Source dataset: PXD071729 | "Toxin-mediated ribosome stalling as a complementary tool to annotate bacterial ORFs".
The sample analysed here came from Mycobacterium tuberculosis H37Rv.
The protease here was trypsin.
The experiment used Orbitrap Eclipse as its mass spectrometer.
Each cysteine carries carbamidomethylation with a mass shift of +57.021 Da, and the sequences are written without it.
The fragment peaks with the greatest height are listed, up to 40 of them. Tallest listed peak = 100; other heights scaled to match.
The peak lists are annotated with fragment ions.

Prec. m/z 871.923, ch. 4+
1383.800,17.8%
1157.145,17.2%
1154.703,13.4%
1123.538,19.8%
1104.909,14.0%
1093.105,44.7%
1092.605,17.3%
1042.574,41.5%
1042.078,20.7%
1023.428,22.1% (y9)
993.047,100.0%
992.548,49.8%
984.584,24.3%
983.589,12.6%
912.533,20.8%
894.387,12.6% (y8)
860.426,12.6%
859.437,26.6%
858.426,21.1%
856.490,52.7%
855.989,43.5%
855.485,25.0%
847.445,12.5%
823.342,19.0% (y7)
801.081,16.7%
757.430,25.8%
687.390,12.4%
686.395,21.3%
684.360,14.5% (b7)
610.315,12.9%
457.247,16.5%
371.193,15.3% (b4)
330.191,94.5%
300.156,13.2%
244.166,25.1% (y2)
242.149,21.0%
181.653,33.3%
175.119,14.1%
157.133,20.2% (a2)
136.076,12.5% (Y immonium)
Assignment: AIADIEAYPQWISEYKEVEILEADDEGYPK
P(correct): 60%
Alternative assignments: another sequence or form (confidence 40%)
Measured neutral mass: 3483.663 Da